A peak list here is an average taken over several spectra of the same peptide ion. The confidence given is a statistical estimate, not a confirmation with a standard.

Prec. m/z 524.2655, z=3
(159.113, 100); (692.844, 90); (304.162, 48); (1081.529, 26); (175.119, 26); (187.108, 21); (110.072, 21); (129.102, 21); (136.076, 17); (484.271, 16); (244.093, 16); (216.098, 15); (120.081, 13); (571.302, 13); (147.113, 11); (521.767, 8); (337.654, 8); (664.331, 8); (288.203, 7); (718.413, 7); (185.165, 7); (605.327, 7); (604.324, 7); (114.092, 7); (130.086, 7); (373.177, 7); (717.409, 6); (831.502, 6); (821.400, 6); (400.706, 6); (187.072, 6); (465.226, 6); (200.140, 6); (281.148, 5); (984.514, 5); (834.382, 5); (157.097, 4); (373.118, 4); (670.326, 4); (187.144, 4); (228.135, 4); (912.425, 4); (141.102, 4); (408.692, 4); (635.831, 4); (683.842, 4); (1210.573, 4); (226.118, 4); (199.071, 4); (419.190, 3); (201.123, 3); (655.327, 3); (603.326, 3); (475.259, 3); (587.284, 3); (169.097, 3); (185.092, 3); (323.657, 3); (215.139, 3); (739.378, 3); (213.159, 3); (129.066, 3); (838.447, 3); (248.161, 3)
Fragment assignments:
y1: 175.12
y2: 304.16
y3: 419.19
y6(2+): 400.71
y7(2+): 465.23
y8(2+): 521.77
y9(2+): 571.30
y11(2+): 664.33
y12(2+): 692.84
b2: 187.11
y7-NH3: 912.43
y12-H2O(2+): 683.84
b2-H2O: 169.10
b3-H2O: 226.12
a2: 159.11
int(VG-CO): 129.10
int(VG): 157.10
int(VI-CO): 185.17
int(GE): 187.07
int(VI): 213.16
int(GGE): 244.09
Ranking:
  SVGGEVIEQPRN(deam)ER (confidence 0.99)
Modified residues: deamidation on N12; Calculated monoisotopic mass: 1569.7747 Da; Explained intensity: 58%; Bond coverage: 9 of 13; Order not fixed by the main ion series: S1-V2, G4-E5, Q9-R11

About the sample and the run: This sample is of Escherichia coli origin. Fragmentation used: HCD.